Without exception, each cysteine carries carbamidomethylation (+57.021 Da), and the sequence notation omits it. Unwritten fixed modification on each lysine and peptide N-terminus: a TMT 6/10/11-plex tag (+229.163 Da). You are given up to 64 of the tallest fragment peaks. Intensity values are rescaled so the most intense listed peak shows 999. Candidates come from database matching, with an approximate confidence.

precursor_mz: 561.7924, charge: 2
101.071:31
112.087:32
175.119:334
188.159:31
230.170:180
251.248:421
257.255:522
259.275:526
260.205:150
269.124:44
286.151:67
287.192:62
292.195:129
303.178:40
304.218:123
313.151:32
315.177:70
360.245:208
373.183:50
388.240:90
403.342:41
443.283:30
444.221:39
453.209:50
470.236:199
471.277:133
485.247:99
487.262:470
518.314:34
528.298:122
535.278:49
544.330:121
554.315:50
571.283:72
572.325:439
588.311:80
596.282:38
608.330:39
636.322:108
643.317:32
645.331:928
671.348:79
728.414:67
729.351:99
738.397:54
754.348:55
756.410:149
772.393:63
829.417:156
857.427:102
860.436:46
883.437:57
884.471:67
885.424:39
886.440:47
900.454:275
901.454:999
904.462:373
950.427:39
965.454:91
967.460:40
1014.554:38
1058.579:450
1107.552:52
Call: GTM(ox)TPSQR
How sure: firm
Modified residues: oxidation on M3 | Formula: C42[13C]4H80N13[15N]O16S | Matched intensity: 31% | From protein: Large ribosomal subunit protein uL1 (MGAL_10B054213, A0A8B6CGB4) | Protein positions: 378-385 | Observed mass: 1121.570 Da
Identified fragments: 487.262 y4; 572.325 b4-CH4SO; 175.119 y1; 360.245 a2; 470.236 y4-NH3; 230.170 tag ion; 756.410 b6-CH4SO; 471.277 b3-CH4SO; 636.322 b4; 388.240 b2; 588.311 y5; 671.348 y6-CH4SO; 571.283 y5-NH3; 286.151 y2-NH3; 884.471 b7-CH4SO; 772.393 y7-CH4SO; 287.192 b1; 373.183 y3-NH3; 535.278 b3; 303.178 y2; 608.330 a4; 112.087 R-NH3 immonium; 101.071 Q immonium

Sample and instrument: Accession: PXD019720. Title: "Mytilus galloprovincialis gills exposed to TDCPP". Organism(s): Mytilus galloprovincialis. Conditions of this sample: run type: fraction series; material: gills; mixed conditions: control, solvent control (acetone) and TDCPP 10 µg/L at 7 and 28 days; extract: high pH reversed-phase peptide fraction; fraction: fraction 4. Peptides were generated by digestion with trypsin. MS used: LTQ Orbitrap Elite.